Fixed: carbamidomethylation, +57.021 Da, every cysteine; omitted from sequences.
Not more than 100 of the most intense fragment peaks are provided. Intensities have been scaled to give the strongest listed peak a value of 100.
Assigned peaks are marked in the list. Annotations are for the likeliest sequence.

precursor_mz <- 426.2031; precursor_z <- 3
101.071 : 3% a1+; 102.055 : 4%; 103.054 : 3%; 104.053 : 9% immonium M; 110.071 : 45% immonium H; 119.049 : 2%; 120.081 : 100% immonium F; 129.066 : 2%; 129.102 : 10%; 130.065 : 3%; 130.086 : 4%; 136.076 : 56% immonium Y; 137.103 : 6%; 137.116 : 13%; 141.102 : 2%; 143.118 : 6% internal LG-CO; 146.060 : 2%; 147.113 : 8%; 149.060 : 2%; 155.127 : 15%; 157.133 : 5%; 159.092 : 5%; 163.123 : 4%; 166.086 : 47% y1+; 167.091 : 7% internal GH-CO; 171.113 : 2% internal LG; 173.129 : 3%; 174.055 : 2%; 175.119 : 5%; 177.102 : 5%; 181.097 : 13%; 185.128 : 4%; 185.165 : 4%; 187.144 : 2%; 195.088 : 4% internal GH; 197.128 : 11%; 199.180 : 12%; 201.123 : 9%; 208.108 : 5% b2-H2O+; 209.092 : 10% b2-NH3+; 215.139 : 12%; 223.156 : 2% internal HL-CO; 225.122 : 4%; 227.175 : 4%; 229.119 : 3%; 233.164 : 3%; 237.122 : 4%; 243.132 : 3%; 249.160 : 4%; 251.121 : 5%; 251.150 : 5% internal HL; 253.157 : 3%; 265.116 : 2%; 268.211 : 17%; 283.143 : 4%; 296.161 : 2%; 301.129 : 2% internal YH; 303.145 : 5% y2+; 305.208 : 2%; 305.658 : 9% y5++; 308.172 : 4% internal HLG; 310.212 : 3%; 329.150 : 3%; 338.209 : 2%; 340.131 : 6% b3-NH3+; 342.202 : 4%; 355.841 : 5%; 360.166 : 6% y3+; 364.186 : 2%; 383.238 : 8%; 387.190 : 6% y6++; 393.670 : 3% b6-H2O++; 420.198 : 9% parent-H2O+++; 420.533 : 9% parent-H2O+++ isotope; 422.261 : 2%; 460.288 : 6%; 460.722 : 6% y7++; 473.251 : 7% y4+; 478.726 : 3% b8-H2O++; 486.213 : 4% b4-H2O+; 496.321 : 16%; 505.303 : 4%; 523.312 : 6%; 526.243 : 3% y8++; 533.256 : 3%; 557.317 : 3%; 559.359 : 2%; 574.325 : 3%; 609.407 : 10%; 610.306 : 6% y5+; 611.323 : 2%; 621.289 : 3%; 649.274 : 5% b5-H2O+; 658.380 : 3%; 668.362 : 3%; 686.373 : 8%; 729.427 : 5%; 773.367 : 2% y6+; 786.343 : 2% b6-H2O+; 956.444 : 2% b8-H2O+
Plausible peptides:
* QPMFYHLGHF, 0.99
Modifications: none; Calculated monoisotopic mass: 1275.5859 Da; Error: +1.2 ppm; Cleavages seen: 8 of 9; Taxon: Homo sapiens; Order not fixed by the main ion series: Q1-P2

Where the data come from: The sample material stems from Homo sapiens. FFPE tissue protein extraction, Super-SILAC spike-in standard, FASP digestion, SAX fractionation into 6 fractions, LC-MS/MS on Q Exactive. Sample details: material: prostate tissue (FFPE); method: Super-SILAC spike-in, Q Exactive; extract: whole cell protein extract, FASP, SAX fractionated. The experiment used HCD for fragmentation.